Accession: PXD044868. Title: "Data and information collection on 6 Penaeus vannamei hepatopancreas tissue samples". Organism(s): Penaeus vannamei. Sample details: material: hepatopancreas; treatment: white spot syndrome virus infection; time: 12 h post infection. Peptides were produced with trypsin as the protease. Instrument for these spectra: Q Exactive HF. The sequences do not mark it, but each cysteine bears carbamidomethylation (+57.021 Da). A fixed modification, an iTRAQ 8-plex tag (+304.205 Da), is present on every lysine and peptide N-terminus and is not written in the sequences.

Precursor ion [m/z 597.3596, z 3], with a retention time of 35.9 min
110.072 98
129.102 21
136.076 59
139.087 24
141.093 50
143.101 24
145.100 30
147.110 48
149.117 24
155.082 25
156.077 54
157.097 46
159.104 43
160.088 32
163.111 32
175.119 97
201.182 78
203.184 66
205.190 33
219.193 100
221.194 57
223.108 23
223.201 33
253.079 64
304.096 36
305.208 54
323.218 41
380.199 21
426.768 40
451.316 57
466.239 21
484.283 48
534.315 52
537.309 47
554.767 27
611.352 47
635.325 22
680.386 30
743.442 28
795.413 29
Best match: unknown
Precursor neutral mass: 1789.057 Da